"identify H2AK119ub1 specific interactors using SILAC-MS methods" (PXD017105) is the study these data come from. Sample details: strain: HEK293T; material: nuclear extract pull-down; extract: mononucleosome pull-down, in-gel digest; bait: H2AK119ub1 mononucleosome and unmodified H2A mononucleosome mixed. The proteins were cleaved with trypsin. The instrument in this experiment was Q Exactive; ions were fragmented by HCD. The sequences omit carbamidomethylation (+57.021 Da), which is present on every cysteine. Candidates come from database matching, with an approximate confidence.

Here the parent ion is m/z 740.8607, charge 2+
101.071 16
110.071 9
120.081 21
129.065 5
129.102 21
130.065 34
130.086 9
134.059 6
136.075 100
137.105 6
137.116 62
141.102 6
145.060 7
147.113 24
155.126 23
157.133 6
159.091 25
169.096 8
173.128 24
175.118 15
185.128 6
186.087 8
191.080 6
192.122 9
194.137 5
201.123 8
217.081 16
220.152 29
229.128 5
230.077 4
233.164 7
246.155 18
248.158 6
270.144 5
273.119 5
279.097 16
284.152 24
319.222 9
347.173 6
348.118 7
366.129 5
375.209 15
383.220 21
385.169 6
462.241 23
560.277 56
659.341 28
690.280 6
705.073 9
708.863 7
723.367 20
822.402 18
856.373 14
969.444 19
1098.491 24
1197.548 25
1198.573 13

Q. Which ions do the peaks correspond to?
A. 155.126 [y1] | 375.209 [y3] | 462.241 [y4] | 856.373 [y7] | 969.444 [y8] | 1098.491 [y9] | 1197.548 [y10] | 284.152 [b2] | 383.220 [b3] | 137.116 [y1-H2O] | 220.152 [b2-CH4SO] | 319.222 [b3-CH4SO] | 120.081 [immonium F] | 136.075 [immonium Y]

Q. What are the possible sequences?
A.
#1 M(ox)K(+8)VELCSFSGYK(+8): confident, 99%

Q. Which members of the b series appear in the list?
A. b2 and b3.

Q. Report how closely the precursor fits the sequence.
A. Error -0.3 ppm vs. calculated m/z 740.8609.

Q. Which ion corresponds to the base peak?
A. m/z: 136.075 | Ion: immonium Y | Description: the immonium ion of tyrosine